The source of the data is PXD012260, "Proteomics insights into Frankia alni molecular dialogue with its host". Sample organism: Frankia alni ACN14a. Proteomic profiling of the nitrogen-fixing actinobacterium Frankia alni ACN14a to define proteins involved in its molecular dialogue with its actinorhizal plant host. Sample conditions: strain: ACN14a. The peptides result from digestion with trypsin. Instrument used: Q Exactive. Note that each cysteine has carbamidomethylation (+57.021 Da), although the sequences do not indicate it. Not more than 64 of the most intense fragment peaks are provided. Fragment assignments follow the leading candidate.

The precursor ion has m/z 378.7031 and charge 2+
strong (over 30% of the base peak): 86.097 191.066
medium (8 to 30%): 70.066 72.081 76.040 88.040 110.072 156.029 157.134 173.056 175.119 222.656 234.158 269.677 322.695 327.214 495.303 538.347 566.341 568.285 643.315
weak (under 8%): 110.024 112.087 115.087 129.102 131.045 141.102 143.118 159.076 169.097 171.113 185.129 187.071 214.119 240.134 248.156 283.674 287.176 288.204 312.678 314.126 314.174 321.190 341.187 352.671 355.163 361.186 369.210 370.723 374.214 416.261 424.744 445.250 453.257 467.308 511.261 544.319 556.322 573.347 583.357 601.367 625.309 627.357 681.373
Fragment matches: y1 +G at 76.040 | y2 +D at 191.066 | y7 at 643.315 | b2 +LG at 171.113 | b3 +R at 327.214 | b5 +PA at 495.303 | b5++ at 248.156 | b6 +A at 566.341 | b6++ at 283.674 | b7 +D at 681.373 | b7++ at 341.187 | y2-H2O at 173.056 | y6-H2O at 568.285 | y7-H2O at 625.309 | a2 at 143.118 | a5 at 467.308 | a6 at 538.347 | int PA-CO at 141.102 | int AD-CO at 159.076 | int PA at 169.097 | int AD at 187.071 | int PAA at 240.134 | int PAAD at 355.163 | immonium P at 70.066 | immonium L/I at 86.097 | immonium D at 88.040 | immonium R-NH3 at 112.087
Shortlist:
* LGRPAADG, 0.99
Calculated monoisotopic mass: 755.3926 Da; Error: -1.3 ppm; Cleavages seen: 6 of 7; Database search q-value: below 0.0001; Source protein: Transaminase (FRAAL6066, Q0RCY4); Location: 395-402; Order taken from the database: P4-A5